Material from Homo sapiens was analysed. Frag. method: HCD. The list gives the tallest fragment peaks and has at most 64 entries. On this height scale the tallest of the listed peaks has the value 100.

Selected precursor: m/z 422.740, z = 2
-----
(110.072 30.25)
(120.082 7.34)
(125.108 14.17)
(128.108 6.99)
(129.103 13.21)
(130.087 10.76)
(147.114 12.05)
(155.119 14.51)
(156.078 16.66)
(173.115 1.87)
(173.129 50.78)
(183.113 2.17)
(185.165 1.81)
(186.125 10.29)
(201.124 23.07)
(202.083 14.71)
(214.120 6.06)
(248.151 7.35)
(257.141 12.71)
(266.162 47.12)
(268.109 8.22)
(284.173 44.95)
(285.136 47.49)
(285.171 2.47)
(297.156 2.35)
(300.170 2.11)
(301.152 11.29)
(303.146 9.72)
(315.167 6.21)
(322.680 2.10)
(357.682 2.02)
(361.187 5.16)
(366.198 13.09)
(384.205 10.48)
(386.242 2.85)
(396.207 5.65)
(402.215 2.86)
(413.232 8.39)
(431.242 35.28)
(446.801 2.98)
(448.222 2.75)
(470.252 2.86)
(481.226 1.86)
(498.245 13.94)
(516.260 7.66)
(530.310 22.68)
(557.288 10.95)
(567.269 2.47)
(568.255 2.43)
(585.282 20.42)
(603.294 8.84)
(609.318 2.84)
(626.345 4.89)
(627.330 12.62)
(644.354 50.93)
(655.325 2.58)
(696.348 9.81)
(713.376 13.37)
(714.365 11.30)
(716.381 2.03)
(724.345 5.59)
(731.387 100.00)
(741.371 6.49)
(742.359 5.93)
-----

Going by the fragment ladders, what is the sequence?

Precursor record: m/z 422.740 | charge 2+ | neutral mass 843.465 Da.

y ladder, starting at 19.018 for water plus a proton, read from the C-terminus:
y1 147.114: +128.096 = K
y2 284.173: +137.059 = H
y3 431.242: +147.069 = F
y4 530.310: +99.068 = V
y5 644.354: +114.044 = N
y6 731.387: +87.033 = S
MH+ - last y ion: 113.09 = L/I

With a proton (1.007) as the starting point, the b ladder from the N-terminus reads:
b2 201.124: +200.117 = a gap, perhaps L/I + S, or T + V
b3 315.167: +114.043 = N

The matched peptide reads LSNVFHK and has a calculated mass of 843.460 Da. The mass differences alone cannot distinguish L from I.

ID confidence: 0.99
Fragment assignments:
imm. H 110.072
imm. F 120.082
y1-H2O 129.103
y1-NH3 130.087
y1 147.114
a2 173.129
b2-H2O 183.113
int(NV-CO) 186.125
b2 201.124
int(SN) 202.083
int(NV) 214.120
int(FH-CO) 257.141
y2-H2O 266.162
y2 284.173
int(FH) 285.136
b3-H2O 297.156
int(SNV) 301.152
b3 315.167
y5(2+) 322.680
y6-NH3(2+) 357.682
int(NVF) 361.187
y6(2+) 366.198
int(VFH) 384.205
y3-H2O 413.232
y3 431.242
int(SNVF) 448.222
int(NVFH) 498.245
y4 530.310
y5-NH3 627.330
y5 644.354
y6-H2O 713.376
y6-NH3 714.365
y6 731.387